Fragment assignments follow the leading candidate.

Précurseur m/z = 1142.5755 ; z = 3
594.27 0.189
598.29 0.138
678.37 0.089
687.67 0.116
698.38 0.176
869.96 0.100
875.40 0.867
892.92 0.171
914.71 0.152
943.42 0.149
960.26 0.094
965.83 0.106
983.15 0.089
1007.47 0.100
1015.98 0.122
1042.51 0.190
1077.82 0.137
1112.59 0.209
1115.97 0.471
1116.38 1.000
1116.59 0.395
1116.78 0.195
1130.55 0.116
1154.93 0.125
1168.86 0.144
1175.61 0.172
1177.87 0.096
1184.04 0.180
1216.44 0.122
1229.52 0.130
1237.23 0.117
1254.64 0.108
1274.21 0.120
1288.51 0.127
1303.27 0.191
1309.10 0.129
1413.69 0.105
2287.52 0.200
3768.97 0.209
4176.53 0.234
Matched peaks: 594.27 -> y11^2+; 698.38 -> b8; 875.40 -> y8; 892.92 -> y18^2+
Likeliest peptide: SVAGALAQTLAAAAASVSTPGPSSATPSQPPATC(+57.02)SSR
Chance of being right: 60%

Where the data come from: The specimen is from Mus musculus. Sample details: material: sperm from caudal epididymis; time: 8 weeks old; multiplexed genotypes: Tmem232 knockout and wild type. Proteolysis was carried out with trypsin. Instrument used: timsTOF Pro. Fragment m/z values are singly charged equivalents where a charge could be assigned, and as recorded otherwise.